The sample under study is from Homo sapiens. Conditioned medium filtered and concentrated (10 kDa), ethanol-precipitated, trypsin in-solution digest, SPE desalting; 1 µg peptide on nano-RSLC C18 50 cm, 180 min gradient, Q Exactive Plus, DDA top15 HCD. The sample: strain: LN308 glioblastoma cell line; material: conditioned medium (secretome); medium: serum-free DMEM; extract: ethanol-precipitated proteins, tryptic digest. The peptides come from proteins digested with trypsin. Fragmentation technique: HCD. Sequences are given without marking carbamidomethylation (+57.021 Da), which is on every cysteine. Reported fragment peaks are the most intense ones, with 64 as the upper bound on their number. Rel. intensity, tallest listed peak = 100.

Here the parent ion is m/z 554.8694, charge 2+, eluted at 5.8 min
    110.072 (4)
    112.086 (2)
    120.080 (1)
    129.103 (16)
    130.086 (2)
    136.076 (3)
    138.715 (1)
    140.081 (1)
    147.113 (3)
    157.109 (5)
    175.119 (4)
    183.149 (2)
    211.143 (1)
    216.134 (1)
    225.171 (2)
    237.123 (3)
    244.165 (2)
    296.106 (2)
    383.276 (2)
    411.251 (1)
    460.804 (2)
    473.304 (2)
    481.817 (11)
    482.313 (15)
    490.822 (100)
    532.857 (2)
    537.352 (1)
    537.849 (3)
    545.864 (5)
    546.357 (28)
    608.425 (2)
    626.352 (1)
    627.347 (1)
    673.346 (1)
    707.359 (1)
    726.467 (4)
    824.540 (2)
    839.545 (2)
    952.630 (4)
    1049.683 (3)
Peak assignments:
ion	m/z
y1	147.113
y6	726.467
y7	839.545
y8	952.630
b3	383.276
b5	608.425
b8^2	481.817
y1-18	129.103
y1-17	130.086
b8-17^2	473.304
precursor-18^2	545.864
precursor-17^2	546.357
immonium R-17	112.086
Candidate: RILPKPTRK
Certainty: confident
Mods: none; Formula: C50H93N17O11; Calculated mass: 1107.7240 Da; Bond coverage: 5 of 8; Protein: Small ribosomal subunit protein eS7 (RPS7, P62081); Taxon: Homo sapiens; Neutral mass: 1107.724 Da